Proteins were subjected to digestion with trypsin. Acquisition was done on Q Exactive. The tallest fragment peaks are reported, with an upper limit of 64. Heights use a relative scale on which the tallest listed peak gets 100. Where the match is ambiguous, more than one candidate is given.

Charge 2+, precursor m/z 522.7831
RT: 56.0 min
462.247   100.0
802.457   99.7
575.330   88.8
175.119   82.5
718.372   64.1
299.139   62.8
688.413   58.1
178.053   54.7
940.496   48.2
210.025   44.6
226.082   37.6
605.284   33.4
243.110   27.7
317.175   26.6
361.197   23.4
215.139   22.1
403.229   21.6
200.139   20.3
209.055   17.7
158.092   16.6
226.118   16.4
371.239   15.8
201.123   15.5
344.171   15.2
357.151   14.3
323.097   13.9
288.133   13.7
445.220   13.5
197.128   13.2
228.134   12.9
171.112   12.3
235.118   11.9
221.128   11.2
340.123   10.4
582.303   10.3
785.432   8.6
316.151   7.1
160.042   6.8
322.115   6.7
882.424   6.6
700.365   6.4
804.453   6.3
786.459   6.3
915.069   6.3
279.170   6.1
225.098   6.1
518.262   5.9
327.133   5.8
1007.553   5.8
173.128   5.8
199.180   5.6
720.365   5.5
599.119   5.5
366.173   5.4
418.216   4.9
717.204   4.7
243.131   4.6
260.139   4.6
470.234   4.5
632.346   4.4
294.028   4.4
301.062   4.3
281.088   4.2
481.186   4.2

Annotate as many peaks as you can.
  175.12 y1
  361.20 y2
  462.25 y3
  575.33 y4
  688.41 y5
  802.46 y6
  243.11 b2
  357.15 b3
  470.23 b4
  158.09 y1-NH3
  344.17 y2-NH3
  445.22 y3-NH3
  785.43 y6-NH3
  225.10 b2-H2O
  226.08 b2-NH3
  340.12 b3-NH3
  197.13 internal IT-H2O
  200.14 internal NL-CO
  215.14 internal IT
  228.13 internal NL
  260.14 internal TW-CO
  288.13 internal TW

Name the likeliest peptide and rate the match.
NQNLITWR, 0.99